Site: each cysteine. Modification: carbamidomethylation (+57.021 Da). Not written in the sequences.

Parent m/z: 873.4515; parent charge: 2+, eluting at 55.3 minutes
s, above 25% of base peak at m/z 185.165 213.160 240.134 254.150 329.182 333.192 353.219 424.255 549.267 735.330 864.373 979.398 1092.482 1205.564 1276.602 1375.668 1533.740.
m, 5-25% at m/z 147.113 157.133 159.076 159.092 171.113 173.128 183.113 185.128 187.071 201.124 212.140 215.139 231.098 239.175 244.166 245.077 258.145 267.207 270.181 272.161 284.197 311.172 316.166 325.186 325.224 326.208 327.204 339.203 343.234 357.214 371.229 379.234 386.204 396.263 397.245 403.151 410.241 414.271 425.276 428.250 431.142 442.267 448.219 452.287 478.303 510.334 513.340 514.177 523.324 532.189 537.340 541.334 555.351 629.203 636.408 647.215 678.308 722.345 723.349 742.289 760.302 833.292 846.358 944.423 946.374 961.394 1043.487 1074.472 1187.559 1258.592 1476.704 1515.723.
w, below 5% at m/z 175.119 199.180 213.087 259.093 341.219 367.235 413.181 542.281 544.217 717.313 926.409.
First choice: VLGTVALIDEGETDWK - 0.99
Elemental formula: C78H124N18O27; Explained intensity: 76%; Bond coverage: 14 of 15; Precursor neutral mass: 1744.888 Da
Interpreted peaks:
147.11	y1 +K
333.19	y2 +W
448.22	y3 +D
549.27	y4 +T
678.31	y5 +E
735.33	y6 +G
864.37	y7 +E
979.40	y8 +D
1092.48	y9 +I
1205.56	y10 +L
1276.60	y11 +A
1375.67	y12 +V
1533.74	y14 +GT
213.16	b2 +VL
270.18	b3 +G
371.23	b4 +T
541.33	b6 +VA
316.17	y2-NH3
717.31	y6-H2O
846.36	y7-H2O
961.39	y8-H2O
1074.47	y9-H2O
1187.56	y10-H2O
1258.59	y11-H2O
1515.72	y14-H2O
353.22	b4-H2O
452.29	b5-H2O
523.32	b6-H2O
636.41	b7-H2O
185.17	a2
343.23	a4
513.34	a6
157.13	int(AL-CO)
159.08	int(GT)
171.11	int(LG)
173.13	int(TV-CO)
183.11	int(TV-H2O)
185.13	int(AL)
187.07	int(EG)
201.12	int(TV)
213.09	int(ET-H2O)
231.10	int(ET)
240.13	int(GTV-H2O)
245.08	int(DE)
254.15	int(LGT-H2O)
258.15	int(GTV)
272.16	int(LGT)
284.20	int(VAL)
329.18	int(GTVA)
431.14	int(DEGE)
159.09	W immonium

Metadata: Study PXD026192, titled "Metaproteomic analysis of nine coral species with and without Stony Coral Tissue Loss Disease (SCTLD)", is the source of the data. Proteins were digested with trypsin. Instrument: Orbitrap Fusion Lumos.